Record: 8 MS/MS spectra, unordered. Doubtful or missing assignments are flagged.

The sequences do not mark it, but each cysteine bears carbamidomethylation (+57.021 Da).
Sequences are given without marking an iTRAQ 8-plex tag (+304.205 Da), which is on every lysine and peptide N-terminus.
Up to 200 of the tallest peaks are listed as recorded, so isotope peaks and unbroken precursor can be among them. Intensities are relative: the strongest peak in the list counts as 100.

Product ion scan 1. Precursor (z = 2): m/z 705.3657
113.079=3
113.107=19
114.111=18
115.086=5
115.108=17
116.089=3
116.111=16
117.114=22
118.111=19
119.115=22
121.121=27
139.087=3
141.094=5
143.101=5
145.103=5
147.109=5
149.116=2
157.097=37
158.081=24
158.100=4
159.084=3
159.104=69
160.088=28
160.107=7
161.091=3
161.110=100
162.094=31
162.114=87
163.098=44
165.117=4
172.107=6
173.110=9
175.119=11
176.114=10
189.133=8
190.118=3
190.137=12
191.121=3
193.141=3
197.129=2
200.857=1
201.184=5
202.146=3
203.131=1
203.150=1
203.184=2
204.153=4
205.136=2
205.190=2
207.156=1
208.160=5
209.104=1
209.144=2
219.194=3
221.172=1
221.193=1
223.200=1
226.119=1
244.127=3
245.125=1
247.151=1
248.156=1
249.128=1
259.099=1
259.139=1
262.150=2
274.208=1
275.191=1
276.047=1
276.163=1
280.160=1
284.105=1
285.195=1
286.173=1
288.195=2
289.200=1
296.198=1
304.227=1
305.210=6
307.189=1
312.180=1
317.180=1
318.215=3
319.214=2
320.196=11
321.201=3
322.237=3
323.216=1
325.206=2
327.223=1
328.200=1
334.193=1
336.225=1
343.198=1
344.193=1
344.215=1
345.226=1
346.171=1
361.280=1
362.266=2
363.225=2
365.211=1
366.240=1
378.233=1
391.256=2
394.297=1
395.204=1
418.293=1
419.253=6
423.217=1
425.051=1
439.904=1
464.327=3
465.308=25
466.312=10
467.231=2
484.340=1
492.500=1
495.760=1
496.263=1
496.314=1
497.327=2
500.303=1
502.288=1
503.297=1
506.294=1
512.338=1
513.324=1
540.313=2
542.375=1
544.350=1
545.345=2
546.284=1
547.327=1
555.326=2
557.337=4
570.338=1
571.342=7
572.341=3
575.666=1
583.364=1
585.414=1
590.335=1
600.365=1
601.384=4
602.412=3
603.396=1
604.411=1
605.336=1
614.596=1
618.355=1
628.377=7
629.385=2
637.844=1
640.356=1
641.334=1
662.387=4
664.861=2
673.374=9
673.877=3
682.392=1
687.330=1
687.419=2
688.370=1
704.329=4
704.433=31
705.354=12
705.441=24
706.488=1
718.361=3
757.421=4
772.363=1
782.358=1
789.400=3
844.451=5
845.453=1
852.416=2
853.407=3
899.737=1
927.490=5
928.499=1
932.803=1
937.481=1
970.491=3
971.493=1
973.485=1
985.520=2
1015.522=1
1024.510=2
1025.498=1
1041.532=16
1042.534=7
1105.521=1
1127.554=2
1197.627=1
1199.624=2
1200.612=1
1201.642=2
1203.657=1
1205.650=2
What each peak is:
- 121.121: tag reporter
- 119.115: tag reporter
- 117.114: tag reporter
- 113.107: tag reporter
- 118.111: tag reporter
- 114.111: tag reporter
- 115.108: tag reporter
- 116.111: tag reporter
- 175.119: y1
- 673.374: prec-CH4SO²⁺
- 628.377: y6
- 419.253: b1
- 305.210: intact tag
- 927.490: y9-CH4SO
- 844.451: y8
- 757.421: y7
- 557.337: y5
- 673.877: prec-CH4SO²⁺ isotope
- 789.400: b5-CH4SO
- 853.407: b5
- 391.256: a1
- 540.313: y5-NH3
- 262.150: y2
- 985.520: b7-CH4SO
- 629.385: y6 isotope
- 245.125: y2-NH3
- 973.485: y9-H2O
- 344.193: y3-NH3
- 845.453: y8 isotope
- 782.358: b4
- 928.499: y9-CH4SO isotope
Putative peptide: NM(ox)SEAPVVSR
ID confidence: 90%

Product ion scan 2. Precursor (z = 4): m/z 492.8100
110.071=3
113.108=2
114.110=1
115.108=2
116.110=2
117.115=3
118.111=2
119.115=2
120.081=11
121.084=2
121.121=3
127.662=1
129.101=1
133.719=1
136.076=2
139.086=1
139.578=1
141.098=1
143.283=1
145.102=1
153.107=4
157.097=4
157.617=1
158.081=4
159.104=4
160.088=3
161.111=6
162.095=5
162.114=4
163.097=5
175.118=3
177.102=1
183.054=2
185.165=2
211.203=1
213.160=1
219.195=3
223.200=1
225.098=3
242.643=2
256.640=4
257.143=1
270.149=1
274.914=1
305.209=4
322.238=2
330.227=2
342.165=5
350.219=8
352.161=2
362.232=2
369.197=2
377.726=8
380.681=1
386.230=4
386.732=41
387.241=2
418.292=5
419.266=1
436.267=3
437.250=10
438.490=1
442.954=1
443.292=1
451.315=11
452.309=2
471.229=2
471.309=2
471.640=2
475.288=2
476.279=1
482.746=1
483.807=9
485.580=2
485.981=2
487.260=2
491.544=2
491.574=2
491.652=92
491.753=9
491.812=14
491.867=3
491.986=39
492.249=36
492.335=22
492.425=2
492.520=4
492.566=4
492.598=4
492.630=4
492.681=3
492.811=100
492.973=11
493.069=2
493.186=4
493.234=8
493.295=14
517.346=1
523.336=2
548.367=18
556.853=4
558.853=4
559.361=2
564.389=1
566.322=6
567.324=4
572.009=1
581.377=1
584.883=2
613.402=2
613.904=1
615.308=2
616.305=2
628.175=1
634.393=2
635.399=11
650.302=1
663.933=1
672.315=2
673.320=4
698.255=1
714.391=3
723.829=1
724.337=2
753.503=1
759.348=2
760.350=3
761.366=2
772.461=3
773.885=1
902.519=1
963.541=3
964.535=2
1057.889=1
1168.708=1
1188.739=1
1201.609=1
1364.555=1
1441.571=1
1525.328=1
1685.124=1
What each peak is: nothing assigned
Putative peptide: no peptide assigned

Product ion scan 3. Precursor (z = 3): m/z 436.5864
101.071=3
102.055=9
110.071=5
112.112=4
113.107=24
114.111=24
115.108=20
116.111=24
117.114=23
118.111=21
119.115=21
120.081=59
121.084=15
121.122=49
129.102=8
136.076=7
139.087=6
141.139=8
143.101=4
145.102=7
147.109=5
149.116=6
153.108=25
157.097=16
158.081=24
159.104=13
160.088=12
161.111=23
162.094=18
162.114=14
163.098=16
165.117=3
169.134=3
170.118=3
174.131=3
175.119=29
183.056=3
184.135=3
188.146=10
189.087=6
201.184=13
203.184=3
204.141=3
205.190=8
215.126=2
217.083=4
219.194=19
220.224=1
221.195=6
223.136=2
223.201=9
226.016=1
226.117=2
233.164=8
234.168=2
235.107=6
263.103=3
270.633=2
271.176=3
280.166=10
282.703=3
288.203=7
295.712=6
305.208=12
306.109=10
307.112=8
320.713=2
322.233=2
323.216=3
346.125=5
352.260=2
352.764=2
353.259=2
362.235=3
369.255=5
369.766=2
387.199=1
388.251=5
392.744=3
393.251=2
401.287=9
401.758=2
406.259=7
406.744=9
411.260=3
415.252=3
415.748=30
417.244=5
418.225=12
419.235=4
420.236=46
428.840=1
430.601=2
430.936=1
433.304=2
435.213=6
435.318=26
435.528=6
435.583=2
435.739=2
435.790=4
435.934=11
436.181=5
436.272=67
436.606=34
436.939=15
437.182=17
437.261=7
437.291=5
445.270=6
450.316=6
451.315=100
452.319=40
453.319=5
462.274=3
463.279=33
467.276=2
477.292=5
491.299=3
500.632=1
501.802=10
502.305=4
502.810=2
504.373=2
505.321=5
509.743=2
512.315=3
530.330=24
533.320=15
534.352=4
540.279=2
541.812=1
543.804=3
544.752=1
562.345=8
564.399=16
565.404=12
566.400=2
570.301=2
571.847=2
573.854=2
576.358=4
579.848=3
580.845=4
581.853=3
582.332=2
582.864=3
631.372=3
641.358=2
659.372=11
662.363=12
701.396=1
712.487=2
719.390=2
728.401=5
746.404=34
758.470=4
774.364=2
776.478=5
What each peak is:
- 121.122: tag reporter
- 746.404: y6
- 463.279: b2
- 175.119: y1
- 113.107: tag reporter
- 530.330: y4
- 114.111: tag reporter
- 116.111: tag reporter
- 117.114: tag reporter
- 118.111: tag reporter
- 119.115: tag reporter
- 115.108: tag reporter
- 659.372: y5
- 401.287: y3
- 102.055: imm. E
- 562.345: b3
- 288.203: y2
- 406.259: b1
- 445.270: b2-H2O
- 346.125: internal-SEE
- 534.352: a3
- 631.372: b4-H2O
- 512.315: y4-H2O
- 271.176: y2-NH3
- 641.358: y5-H2O
Putative peptide: TGVSEEIIR
ID confidence: 99%

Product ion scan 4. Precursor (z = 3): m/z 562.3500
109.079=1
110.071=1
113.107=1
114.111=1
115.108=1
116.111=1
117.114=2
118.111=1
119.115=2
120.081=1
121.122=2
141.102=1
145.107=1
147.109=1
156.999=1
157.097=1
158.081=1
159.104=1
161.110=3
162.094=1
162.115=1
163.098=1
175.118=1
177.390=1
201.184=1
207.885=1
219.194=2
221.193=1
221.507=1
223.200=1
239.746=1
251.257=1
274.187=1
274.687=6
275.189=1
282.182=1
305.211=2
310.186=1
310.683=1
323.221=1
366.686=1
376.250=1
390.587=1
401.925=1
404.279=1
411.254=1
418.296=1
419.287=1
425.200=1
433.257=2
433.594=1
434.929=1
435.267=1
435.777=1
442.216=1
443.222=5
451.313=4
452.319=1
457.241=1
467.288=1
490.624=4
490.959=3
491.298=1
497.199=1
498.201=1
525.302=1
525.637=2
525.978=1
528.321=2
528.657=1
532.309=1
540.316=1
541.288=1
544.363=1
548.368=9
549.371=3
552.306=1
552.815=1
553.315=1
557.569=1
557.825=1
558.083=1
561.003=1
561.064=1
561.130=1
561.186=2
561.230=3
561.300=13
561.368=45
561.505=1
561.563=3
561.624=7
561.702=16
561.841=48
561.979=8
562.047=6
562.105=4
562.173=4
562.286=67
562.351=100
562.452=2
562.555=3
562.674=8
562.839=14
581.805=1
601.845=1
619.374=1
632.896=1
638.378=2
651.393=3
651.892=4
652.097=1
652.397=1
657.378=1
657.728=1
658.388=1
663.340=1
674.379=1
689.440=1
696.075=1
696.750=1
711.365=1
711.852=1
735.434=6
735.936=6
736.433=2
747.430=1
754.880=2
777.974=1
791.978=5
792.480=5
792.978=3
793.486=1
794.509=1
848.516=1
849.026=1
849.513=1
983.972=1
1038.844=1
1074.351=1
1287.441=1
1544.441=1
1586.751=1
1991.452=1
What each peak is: nothing assigned
Putative peptide: unidentified

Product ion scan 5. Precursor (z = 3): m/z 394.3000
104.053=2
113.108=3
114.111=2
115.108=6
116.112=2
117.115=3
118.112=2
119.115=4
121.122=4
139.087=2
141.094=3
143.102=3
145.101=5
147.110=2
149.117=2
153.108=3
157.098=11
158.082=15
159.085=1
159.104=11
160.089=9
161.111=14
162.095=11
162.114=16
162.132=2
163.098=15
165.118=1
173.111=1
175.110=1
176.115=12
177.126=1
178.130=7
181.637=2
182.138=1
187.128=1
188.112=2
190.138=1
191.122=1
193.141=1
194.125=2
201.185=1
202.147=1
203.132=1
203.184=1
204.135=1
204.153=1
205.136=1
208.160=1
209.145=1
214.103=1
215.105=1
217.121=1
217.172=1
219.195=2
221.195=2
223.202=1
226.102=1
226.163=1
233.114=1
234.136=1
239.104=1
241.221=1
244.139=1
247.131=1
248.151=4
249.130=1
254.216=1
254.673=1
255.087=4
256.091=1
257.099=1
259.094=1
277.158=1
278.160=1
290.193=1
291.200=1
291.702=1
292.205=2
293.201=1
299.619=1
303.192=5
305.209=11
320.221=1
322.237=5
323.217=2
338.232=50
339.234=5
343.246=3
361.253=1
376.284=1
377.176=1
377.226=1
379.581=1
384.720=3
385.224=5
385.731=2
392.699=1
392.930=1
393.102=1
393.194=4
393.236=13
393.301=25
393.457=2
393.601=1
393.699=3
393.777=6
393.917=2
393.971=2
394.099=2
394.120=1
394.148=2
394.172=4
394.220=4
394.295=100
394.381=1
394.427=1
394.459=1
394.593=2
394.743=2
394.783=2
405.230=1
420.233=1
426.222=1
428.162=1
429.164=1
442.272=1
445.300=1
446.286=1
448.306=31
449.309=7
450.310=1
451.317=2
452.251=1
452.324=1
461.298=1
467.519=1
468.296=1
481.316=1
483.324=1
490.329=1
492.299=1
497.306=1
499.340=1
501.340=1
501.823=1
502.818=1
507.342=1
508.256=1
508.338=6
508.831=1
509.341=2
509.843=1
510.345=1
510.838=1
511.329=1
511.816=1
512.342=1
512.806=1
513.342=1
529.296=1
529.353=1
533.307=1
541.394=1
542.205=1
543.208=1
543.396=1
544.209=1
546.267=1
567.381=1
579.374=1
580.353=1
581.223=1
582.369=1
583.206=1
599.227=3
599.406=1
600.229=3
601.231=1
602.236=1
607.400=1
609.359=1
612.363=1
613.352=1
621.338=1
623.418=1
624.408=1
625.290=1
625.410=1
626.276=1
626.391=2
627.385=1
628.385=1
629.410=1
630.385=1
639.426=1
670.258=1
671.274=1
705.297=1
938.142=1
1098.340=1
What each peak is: nothing assigned
Putative peptide: no confident match

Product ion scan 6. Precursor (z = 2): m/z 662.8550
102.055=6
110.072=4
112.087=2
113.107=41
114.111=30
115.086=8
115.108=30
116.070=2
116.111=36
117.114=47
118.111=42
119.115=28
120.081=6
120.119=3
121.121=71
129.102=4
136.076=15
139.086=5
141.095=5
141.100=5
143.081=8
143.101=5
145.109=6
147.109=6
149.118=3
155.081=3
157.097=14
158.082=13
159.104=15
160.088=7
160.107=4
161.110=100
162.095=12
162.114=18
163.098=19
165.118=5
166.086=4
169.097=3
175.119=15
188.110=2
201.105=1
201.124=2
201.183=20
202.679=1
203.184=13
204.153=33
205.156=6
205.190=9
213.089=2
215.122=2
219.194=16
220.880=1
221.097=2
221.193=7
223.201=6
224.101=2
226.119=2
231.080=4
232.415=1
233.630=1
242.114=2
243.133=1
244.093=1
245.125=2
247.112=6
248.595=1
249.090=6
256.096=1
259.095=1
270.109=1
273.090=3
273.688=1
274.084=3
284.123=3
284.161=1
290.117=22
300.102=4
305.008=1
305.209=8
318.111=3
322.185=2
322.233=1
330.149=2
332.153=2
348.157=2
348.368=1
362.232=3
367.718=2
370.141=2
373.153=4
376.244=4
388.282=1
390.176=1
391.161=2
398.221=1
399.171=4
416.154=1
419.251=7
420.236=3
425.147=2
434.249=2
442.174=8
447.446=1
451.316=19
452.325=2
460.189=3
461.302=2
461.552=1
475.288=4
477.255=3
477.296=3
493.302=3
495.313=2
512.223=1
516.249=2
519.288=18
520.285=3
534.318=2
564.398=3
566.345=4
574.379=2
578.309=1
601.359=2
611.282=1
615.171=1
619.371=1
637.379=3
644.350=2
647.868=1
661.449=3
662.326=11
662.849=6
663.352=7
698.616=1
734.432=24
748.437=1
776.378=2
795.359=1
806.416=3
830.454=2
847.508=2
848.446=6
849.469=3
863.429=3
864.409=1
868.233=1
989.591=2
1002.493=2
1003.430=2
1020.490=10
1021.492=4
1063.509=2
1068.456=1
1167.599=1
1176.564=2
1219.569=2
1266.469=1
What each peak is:
- 121.121: tag reporter
- 117.114: tag reporter
- 118.111: tag reporter
- 113.107: tag reporter
- 116.111: tag reporter
- 114.111: tag reporter
- 115.108: tag reporter
- 119.115: tag reporter
- 519.288: y5
- 175.119: y1
- 305.209: intact tag
- 663.352: prec²⁺ isotope
- 848.446: y8
- 662.849: prec²⁺
- 477.255: b2
- 806.416: b5
- 362.232: b1
- 863.429: b6
- 120.119: tag reporter
- 112.087: imm. R-NH3
- 332.153: y3-NH3
- 245.125: y2-NH3
- 578.309: b3
Putative peptide: GDTLDGLSSR
ID confidence: 50%

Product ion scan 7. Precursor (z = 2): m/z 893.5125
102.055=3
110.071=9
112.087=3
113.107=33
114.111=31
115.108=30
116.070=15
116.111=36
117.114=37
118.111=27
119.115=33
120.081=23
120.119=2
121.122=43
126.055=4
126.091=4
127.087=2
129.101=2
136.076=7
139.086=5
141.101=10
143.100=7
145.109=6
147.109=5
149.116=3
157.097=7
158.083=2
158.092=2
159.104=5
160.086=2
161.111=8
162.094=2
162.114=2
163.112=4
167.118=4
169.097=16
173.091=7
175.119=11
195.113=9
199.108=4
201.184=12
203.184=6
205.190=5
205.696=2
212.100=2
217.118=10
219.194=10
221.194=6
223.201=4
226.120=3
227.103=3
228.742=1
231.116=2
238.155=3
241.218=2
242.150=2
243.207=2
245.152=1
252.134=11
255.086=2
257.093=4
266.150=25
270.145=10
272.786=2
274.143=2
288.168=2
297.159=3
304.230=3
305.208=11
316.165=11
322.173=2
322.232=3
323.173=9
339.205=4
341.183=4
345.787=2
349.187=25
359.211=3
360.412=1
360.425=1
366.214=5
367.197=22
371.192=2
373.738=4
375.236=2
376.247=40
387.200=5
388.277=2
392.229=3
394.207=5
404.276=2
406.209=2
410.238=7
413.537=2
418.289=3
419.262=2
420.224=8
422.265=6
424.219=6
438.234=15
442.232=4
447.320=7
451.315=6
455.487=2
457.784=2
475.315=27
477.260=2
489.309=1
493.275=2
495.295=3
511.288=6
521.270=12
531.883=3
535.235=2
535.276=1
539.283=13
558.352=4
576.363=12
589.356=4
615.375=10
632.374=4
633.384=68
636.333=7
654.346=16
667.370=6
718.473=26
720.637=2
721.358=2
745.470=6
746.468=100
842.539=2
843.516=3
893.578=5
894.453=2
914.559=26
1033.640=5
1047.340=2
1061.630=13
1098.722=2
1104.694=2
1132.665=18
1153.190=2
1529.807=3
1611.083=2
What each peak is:
- 746.468: b5
- 633.384: b4
- 121.122: tag reporter
- 376.247: b1
- 117.114: tag reporter
- 116.111: tag reporter
- 119.115: tag reporter
- 113.107: tag reporter
- 114.111: tag reporter
- 115.108: tag reporter
- 475.315: b2
- 118.111: tag reporter
- 718.473: a5
- 914.559: b7
- 266.150: internal-APP
- 367.197: internal-PPAT
- 1132.665: b9
- 169.097: internal-PA
- 654.346: y7
- 438.234: internal-PPATA
- 539.283: y6-H2O
- 1061.630: b8
- 576.363: b3
- 316.165: internal-PAF
- 217.118: y2
- 141.101: internal-PA-CO
- 270.145: y3-H2O
- 615.375: b4-H2O
- 195.113: internal-PP
- 447.320: a2
- 636.333: y7-H2O
- 173.091: internal-AT
- 387.200: internal-PAFA
- 341.183: internal-PATA
- 167.118: internal-PP-CO
- 199.108: y2-H2O
- 442.232: y5-H2O
- 558.352: b3-H2O
- 843.516: b6
- 371.192: y4-H2O
- 120.119: tag reporter
Putative peptide: AVTGIPAFAPPATATP
ID confidence: 90%

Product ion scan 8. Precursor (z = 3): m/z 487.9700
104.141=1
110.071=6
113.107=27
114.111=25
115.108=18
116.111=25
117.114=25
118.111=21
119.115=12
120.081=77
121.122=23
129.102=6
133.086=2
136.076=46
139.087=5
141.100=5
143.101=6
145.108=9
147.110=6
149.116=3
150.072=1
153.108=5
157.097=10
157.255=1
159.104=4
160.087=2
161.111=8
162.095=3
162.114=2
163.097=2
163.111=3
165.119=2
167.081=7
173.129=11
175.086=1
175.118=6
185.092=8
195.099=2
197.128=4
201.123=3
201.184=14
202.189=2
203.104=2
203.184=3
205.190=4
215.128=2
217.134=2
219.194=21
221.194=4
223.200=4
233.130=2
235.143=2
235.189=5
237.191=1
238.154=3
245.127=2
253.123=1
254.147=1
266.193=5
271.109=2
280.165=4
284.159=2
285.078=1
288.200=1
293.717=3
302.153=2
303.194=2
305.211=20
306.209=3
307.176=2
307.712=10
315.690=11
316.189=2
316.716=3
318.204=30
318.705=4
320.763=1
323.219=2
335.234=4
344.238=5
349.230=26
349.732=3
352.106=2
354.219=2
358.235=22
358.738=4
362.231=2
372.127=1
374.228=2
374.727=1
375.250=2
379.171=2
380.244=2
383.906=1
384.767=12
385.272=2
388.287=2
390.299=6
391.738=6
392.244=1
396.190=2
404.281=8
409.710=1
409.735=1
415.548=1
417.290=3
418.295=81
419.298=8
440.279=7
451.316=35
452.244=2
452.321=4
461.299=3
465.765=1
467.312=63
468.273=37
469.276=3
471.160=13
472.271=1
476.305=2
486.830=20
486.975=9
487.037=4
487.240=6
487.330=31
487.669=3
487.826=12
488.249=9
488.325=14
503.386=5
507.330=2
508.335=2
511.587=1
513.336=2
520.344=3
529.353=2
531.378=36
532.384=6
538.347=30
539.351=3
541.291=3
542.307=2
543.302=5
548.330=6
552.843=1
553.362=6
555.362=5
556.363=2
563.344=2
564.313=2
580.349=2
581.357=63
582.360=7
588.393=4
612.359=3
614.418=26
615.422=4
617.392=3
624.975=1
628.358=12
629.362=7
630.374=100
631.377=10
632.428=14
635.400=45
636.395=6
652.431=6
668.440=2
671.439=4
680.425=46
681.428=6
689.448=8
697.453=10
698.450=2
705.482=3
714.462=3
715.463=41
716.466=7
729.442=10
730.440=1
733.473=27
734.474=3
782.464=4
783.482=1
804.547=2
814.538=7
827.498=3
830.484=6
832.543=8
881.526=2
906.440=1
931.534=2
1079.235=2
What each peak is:
- 581.357: b2
- 680.425: b3
- 136.076: imm. Y
- 635.400: y3
- 468.273: b1
- 451.316: y1
- 538.347: y2
- 318.204: y3²⁺
- 113.107: tag reporter
- 114.111: tag reporter
- 116.111: tag reporter
- 117.114: tag reporter
- 121.122: tag reporter
- 118.111: tag reporter
- 305.211: intact tag
- 115.108: tag reporter
- 119.115: tag reporter
- 440.279: a1
- 582.360: b2 isotope
- 652.431: a3
- 681.428: b3 isotope
- 553.362: a2
- 391.738: y4²⁺
- 782.464: y4
- 318.705: y3²⁺ isotope
- 452.321: y1 isotope
- 469.276: b1 isotope
- 827.498: b4
- 617.392: y3-H2O
- 539.351: y2 isotope
- 563.344: b2-H2O
Putative peptide: YLVFPSK
ID confidence: 90%

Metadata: Sample source (organism): Phaeodactylum tricornutum. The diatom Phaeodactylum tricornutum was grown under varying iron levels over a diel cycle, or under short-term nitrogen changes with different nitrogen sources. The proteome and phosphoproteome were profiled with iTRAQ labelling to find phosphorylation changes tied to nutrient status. Cleaved with trypsin. The mass spectrometer was LTQ Orbitrap Velos.